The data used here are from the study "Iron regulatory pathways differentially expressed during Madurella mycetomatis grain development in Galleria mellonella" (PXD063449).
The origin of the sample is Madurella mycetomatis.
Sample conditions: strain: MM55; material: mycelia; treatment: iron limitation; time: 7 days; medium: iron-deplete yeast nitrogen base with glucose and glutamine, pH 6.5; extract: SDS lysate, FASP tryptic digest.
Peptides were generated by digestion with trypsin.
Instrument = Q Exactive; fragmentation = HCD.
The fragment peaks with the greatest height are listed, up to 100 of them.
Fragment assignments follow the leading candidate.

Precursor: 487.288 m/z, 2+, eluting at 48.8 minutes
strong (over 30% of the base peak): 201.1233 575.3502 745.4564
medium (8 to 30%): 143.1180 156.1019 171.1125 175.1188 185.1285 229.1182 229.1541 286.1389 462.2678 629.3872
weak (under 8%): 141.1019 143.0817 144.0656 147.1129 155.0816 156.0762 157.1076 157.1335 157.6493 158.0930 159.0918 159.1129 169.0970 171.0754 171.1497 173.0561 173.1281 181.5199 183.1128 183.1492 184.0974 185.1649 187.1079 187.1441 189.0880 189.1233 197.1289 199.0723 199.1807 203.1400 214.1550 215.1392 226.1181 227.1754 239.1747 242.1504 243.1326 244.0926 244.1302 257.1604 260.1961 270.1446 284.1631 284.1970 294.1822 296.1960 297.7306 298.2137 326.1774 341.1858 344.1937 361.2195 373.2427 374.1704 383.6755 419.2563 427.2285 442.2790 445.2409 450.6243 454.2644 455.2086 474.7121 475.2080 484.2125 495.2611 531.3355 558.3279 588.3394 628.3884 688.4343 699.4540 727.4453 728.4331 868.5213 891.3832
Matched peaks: {"143.12": "int(IG-CO)", "157.11": "y(1)-H2O", "158.09": "y(1)-NH3", "159.11": "int(SV-CO)", "169.10": "int(SV-H2O)", "171.08": "int(TS-H2O)", "171.11": "int(IG)", "175.12": "y(1)", "187.11": "int(SV)", "187.14": "int(IT-CO)", "189.09": "int(TS)", "197.13": "int(IT-H2O)", "199.18": "int(LI-CO)", "201.12": "a(2)", "215.14": "int(IT)", "227.18": "int(LI)", "229.12": "b(2)", "257.16": "y(2)-NH3", "284.20": "int(IGL)", "286.14": "b(3)", "344.19": "y(3)-NH3", "361.22": "y(3)", "445.24": "y(4)-NH3", "462.27": "y(4)", "558.33": "y(5)-NH3", "575.35": "y(5)", "688.43": "y(6)", "727.45": "y(7)-H2O", "728.43": "y(7)-NH3", "745.46": "y(7)"}
ID: DIGLITSVR
Confidence: confident, 99%
Modifications: none
Elemental formula: C42H76N12O14
Calculated monoisotopic mass: 972.5604 Da
From protein: Trehalose-phosphatase (MMYC01_201933, A0A175WCT4)
Residues: 567-575
Measured neutral mass: 972.561 Da
Cleavage: one end was not made by the enzyme